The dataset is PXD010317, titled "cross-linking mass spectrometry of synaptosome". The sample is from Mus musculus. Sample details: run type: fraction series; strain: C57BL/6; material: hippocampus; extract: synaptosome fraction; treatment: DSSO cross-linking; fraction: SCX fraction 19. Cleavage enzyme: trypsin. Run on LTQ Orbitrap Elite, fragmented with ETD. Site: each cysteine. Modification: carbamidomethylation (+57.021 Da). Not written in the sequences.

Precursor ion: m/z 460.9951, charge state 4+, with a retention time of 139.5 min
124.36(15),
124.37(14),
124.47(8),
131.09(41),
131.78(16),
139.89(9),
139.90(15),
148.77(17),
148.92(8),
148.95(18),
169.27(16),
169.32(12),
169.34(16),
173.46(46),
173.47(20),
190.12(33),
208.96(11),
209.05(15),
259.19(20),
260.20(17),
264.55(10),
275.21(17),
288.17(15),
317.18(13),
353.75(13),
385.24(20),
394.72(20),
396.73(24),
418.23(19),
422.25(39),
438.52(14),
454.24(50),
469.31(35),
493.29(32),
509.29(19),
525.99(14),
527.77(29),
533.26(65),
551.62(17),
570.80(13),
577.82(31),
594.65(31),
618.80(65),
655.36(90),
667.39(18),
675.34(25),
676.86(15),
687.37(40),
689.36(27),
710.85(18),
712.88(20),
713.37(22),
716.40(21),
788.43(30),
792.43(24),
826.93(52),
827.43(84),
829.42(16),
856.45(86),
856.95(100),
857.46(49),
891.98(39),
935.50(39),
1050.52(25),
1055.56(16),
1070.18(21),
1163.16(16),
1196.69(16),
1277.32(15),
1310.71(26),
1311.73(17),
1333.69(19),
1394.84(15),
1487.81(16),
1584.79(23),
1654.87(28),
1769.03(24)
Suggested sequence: ATDIDRVFDWIAYKK [confident, 99%]
Formula: C86H129N21O24
Theoretical neutral mass: 1839.9519 Da
Share of listed intensity explained: 53%
Bonds covered: 12 of 14
Protein match: Thyrotropin-releasing hormone-degrading ectoenzyme (Trhde, Q8K093)
Taxon: Mus musculus
Order not fixed by the main ion series: A1-T2, D3-I4
Explained peaks: 856.95 -> c14²⁺ M+1 | 655.36 -> z10²⁺ | 856.45 -> c14²⁺ | 827.43 -> z13²⁺ M+1 | 533.26 -> c5 | 618.80 -> c10²⁺ | 826.93 -> z13²⁺ | 454.24 -> z7²⁺ | 131.09 -> z1 | 935.50 -> c8 | 422.25 -> z3 | 190.12 -> c2 | 493.29 -> z4 | 788.43 -> c7 | 527.77 -> z8²⁺ | 689.36 -> c6 | 675.34 -> c11²⁺ | 1050.52 -> c9 | 396.73 -> z6²⁺ | 712.88 -> z11²⁺ | 394.72 -> c7²⁺ | 259.19 -> z2 | 418.23 -> c4 | 710.85 -> c12²⁺ | 275.21 -> y2 | 551.62 -> z13³⁺ | 260.20 -> z2+H | 1055.56 -> z8+H